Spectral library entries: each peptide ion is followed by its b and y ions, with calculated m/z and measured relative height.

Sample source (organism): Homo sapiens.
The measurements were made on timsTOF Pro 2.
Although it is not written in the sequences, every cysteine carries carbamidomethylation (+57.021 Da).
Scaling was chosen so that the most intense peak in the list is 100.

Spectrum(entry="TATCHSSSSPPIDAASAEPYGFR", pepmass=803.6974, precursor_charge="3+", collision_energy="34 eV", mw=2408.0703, mz=[274.140, 322.187, 508.709, 542.272, 557.235, 571.229, 592.273, 613.777, 639.325, 658.261, 671.291, 706.809, 742.328, 745.293, 745.867, 768.367, 785.844, 789.383, 821.362, 832.325, 839.405, 885.884, 919.357, 926.437, 997.474, 1016.410, 1044.452, 1068.476, 1068.511, 1119.000, 1183.538, 1226.547, 1341.574], i=[6, 40, 35, 26, 40, 25, 43, 32, 82, 32, 45, 100, 33, 37, 33, 67, 43, 10, 45, 33, 28, 29, 25, 75, 52, 28, 19, 50, 31, 36, 12, 14, 21], label=["b3", "y2", "b10^2", "y4", "b11^2", "b5", "y11^2", "b12^2", "y5", "b6", "b13^2", "b14^2", "b15^2", "b7", "y14^2", "y6", "b16^2", "y15^2", "b17^2", "b8", "y7", "b18^2", "b9", "y8", "y9", "b10", "b21^2", "y20^2", "y10", "y21^2", "y11", "b12", "b13"])

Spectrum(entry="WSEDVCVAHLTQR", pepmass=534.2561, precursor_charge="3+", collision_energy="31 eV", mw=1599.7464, mz=[363.206, 404.225, 492.756, 517.309, 542.290, 599.804, 654.368, 664.325, 707.841, 725.405, 824.474, 984.504, 1083.573], i=[29, 41, 53, 28, 31, 28, 81, 35, 100, 75, 43, 24, 22], label=["y6^2", "y3", "y8^2", "y4", "y9^2", "y10^2", "y5", "y11^2", "y12^2", "y6", "y7", "y8", "y9"])

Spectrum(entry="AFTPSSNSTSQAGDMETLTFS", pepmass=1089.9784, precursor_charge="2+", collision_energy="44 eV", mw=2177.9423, mz=[354.166, 568.298, 792.352, 980.432, 1071.466, 1108.491, 1179.528, 1286.557], i=[100, 64, 43, 56, 54, 52, 63, 51], label=["y3", "y5", "b8", "b10", "y10", "b11", "b12", "y12"])

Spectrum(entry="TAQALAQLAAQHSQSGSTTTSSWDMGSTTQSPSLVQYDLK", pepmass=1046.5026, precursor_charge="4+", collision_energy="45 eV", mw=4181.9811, mz=[372.188, 375.224, 485.272, 531.795, 538.287, 556.309, 575.311, 646.341, 666.346, 684.367, 765.414, 797.452, 868.489, 926.961, 935.449, 939.526, 1062.583, 1149.615, 1166.044, 1215.070, 1216.568, 1277.674, 1378.721], i=[69, 41, 56, 100, 35, 43, 76, 63, 73, 70, 39, 52, 30, 36, 83, 15, 49, 24, 58, 48, 79, 54, 14], label=["b4", "y3", "b5", "y9^2", "y4", "b6", "y10^2", "b13^2", "y5", "b7", "y6", "b8", "b9", "b19^2", "y17^2", "b10", "y9", "y10", "y21^2", "b24^2", "y22^2", "y11", "y12"])